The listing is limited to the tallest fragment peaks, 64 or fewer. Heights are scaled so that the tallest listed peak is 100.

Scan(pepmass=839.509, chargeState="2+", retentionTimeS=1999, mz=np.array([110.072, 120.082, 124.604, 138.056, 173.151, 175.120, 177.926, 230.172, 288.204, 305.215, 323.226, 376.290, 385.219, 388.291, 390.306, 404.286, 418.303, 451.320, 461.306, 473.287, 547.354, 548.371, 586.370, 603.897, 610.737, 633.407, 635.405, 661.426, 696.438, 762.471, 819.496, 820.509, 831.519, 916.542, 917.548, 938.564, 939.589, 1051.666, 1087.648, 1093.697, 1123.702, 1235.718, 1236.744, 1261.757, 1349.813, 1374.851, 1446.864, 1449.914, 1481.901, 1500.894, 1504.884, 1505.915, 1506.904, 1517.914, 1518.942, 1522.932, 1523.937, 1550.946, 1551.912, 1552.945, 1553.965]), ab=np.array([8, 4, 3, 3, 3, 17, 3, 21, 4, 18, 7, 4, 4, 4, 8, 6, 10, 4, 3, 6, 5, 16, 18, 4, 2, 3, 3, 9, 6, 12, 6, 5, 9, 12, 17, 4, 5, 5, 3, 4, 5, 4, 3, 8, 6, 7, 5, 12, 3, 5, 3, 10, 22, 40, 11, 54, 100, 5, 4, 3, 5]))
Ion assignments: y_1 at 451.320; y_2 at 548.371; y_3 at 635.405; y_5 at 819.496; y_6 at 916.542; b_1 at 404.286; b_2 at 461.306; b_4 at 661.426; b_5 at 762.471; b_7-H2O at 938.564; a_1 at 376.290; cleaved tag at 305.215
ID: (tmtpro)-VGSLTPPSSPK(tmtpro) (prob. 90%)
Formula: C63[13C]14H130N14[15N]4O22 | Monoisotopic mass: 1676.9958 Da | Share of listed intensity explained: 16% | Bonds covered: 8 of 10 | Stretches of unproven order: S3-L4, P7-S8

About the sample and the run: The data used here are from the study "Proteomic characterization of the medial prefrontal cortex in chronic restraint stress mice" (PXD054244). The sample analysed here came from Mus musculus. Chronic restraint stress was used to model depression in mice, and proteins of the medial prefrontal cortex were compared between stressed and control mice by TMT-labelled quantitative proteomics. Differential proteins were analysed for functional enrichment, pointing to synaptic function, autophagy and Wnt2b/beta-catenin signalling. Recorded for this sample: material: medial prefrontal cortex. The peptides result from digestion with trypsin. Spectra from Orbitrap Fusion Lumos.